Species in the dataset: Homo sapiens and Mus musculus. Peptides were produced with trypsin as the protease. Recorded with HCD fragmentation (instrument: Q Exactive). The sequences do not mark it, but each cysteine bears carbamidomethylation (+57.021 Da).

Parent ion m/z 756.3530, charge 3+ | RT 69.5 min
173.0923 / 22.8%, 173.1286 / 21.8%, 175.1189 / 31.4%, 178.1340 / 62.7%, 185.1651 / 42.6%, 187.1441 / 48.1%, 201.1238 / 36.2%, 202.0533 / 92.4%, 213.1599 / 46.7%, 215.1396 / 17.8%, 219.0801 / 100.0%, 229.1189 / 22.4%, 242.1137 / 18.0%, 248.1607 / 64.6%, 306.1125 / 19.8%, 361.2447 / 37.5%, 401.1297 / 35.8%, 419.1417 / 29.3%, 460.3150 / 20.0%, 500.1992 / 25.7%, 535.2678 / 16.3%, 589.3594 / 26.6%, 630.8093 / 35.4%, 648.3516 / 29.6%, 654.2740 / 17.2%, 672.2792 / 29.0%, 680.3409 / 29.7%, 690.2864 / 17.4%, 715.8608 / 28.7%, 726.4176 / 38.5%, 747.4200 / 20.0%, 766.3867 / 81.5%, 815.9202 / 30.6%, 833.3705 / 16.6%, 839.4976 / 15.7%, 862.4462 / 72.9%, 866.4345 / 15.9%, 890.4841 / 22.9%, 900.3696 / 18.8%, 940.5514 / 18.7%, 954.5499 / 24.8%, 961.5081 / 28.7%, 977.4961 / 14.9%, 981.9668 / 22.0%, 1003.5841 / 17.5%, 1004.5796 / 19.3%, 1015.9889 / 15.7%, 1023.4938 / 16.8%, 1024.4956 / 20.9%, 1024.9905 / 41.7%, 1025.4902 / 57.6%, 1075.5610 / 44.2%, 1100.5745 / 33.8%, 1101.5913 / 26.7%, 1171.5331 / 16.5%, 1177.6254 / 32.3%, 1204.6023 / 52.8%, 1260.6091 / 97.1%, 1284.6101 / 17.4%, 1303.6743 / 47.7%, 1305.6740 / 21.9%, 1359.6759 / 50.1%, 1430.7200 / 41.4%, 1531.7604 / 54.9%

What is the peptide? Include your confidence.
AM[Oxidation]SDDTVTAVCCTLHEVITK
Reliability: 99%

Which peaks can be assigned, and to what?
173.0923 (int TA) | 173.1286 (int TV-CO) | 185.1651 (int VI-CO) | 187.1441 (int TL-CO) | 201.1238 (int TV) | 213.1599 (int VI) | 215.1396 (int TL) | 219.0801 (b2) | 229.1189 (int EV) | 242.1137 (b3-CH4SO) | 248.1607 (y2) | 306.1125 (b3) | 361.2447 (y3) | 419.1417 (int SDDT) | 460.3150 (y4) | 589.3594 (y5) | 630.8093 (y10++) | 680.3409 (y11++) | 715.8608 (y12++) | 726.4176 (y6) | 766.3867 (y13++) | 815.9202 (y14++) | 839.4976 (y7) | 866.4345 (y15++) | 940.5514 (y8) | 1015.9889 (y18-H2O++) | 1024.9905 (y18++) | 1025.4902 (y18++ iso1) | 1100.5745 (y9) | 1260.6091 (y10) | 1359.6759 (y11) | 1430.7200 (y12) | 1531.7604 (y13)

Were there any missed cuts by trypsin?
Count: 0.

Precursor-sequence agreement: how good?
Theoretical m/z 756.3499; mass error +4.1 ppm.